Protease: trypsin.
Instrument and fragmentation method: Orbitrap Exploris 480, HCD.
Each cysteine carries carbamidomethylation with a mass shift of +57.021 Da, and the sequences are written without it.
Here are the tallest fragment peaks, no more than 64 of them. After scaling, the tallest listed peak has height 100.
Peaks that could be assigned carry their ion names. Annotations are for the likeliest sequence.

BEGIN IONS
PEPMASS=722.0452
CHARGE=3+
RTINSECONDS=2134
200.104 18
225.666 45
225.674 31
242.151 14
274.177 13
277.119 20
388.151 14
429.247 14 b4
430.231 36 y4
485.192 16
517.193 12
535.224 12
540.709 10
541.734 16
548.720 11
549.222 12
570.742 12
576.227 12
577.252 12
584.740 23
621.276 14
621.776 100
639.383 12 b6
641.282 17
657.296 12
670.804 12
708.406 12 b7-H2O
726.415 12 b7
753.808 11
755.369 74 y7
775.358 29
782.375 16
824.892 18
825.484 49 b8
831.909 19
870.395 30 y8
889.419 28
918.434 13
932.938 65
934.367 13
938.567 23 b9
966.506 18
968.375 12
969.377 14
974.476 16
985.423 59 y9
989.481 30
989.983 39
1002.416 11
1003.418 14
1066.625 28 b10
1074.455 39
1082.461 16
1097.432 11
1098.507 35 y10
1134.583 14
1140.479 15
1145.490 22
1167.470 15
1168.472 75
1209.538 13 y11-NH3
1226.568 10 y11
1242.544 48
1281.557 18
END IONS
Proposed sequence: TKAQPISVIQIDDPNNPGEK (confidence 99%)
Modified residues: none
Calculated monoisotopic mass: 2163.1172 Da
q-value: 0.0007
Order not shown by the fragments: T1-Q4, P5-I6, P14-N16, P17-K20